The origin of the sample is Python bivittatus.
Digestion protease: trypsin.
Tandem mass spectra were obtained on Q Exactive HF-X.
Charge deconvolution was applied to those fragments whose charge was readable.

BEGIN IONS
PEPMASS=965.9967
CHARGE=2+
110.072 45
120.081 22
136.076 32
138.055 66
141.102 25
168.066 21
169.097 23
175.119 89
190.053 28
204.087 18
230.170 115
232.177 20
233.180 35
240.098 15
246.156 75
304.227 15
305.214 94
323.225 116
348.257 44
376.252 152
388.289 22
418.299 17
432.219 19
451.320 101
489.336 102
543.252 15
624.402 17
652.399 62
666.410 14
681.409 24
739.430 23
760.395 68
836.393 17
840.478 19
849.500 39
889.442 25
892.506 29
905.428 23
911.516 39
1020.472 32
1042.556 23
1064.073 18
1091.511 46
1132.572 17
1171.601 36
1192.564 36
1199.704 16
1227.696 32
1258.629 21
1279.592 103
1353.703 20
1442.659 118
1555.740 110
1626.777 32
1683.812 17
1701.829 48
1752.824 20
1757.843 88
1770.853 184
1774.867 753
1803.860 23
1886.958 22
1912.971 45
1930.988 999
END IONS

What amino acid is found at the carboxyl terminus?
Arginine (R)

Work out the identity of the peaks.
136.076: immonium Y
175.119: y1
246.156: y2
305.214: tag ion
348.257: a1
376.252: b1
432.219: y4
489.336: b2
543.252: y5-NH3
624.402: a3
652.399: b3
739.430: b4
760.395: y7
840.478: b5
889.442: y8
911.516: b6
1020.472: y9
1042.556: b7
1091.511: y10
1171.601: b8
1192.564: y11
1258.629: b9
1279.592: y12
1353.703: b10-H2O
1442.659: y13
1555.740: y14
1930.988: p

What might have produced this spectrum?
{"(+304.21)-ALYSTAMESIQGEAR": "99%"}

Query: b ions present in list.
b1, b2, b3, b4, b5, b6, b7, b8 and b9.

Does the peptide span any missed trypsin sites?
Missed sites: 0.

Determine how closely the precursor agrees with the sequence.
Calculated m/z: 965.9968; error: -0.1 ppm.

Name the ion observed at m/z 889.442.
The peak at m/z 889.442 comes from y8, that is, the last 8 residues (ESIQGEAR), charge 1+.